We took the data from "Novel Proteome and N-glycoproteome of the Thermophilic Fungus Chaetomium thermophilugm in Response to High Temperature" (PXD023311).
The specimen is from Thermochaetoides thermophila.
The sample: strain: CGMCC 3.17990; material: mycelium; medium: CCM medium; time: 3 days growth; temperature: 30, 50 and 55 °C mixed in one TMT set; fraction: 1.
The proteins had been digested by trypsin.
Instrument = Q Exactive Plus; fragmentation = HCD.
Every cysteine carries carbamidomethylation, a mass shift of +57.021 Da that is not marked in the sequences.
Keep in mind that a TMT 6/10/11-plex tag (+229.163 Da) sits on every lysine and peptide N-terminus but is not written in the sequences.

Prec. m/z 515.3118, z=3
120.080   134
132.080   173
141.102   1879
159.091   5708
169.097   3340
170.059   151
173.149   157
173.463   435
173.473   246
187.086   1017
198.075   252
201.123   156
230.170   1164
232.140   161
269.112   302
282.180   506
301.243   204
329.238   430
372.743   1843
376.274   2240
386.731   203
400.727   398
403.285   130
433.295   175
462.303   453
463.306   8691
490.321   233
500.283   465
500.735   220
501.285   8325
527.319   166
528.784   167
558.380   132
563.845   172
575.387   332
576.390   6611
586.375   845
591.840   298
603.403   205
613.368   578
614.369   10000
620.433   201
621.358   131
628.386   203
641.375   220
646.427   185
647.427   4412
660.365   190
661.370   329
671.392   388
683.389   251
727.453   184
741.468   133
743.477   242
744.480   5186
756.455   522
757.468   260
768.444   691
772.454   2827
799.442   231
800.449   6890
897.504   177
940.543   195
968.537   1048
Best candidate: VGDLWPAISK, firm, 99%
Elemental formula: C67[13C]8H120N14[15N]2O18; Calculated monoisotopic mass: 1542.9176 Da; Intensity explained: 86%; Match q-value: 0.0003; Protein: ATP-grasp domain-containing protein (CTHT_0064190, G0SEL7); Organism: Chaetomium thermophilum; Neutral mass: 1542.914 Da; Order not fixed by the main ion series: G2-D3
Matched peaks: 614.369 (b4), 463.306 (y2), 501.285 (b3), 800.449 (b5), 576.390 (y3), 159.091 (immonium W), 744.480 (y5), 647.427 (y4), 169.097 (int(PA)), 772.454 (a5), 376.274 (y1), 141.102 (int(PA-CO)), 372.743 (y5++), 230.170 (cleaved tag), 968.537 (b7), 586.375 (a4), 282.180 (int(PAI)), 329.238 (b1), 301.243 (a1), 940.543 (a7), 727.453 (y5-NH3), 897.504 (b6), 201.123 (int(IS)), 558.380 (y3-H2O)